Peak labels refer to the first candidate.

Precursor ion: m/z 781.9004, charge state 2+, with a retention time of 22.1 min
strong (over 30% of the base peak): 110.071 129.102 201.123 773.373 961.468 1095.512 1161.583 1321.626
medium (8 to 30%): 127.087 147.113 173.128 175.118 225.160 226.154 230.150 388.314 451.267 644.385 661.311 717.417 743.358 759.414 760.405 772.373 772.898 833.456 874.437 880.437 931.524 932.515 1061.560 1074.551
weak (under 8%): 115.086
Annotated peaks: 175.118 -> y1 +R, 644.385 -> y5, 759.414 -> y6 +D, 874.437 -> y7 +D, 961.468 -> y8 +S, 1074.551 -> y9 +L, 1161.583 -> y10 +S, 1321.626 -> y11 +C[Carbamidomethyl], 661.311 -> y11++, 225.160 -> b2-NH3, 772.898 -> precursor-H2O++, 173.128 -> internal-SL-CO, 201.123 -> internal-SL
Shortlist:
1) KIC[Carbamidomethyl]SLSDDNKNLR, 99%
PTMs: carbamidomethylation on C3
Calculated mass: 1561.7882 Da
Explained intensity: 44%
Bond coverage: 8 of 12
Protein match: Transmembrane protein 192 (DPMN_075585, A0A9D4BMM9)
Taxon: Dreissena polymorpha
Observed mass: 1561.786 Da

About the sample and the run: Sample from Dreissena polymorpha. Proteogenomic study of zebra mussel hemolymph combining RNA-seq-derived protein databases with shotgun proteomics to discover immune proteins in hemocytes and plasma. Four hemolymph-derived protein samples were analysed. The digest was prepared with trypsin. The mass spectrometer used for acquisition was Q Exactive.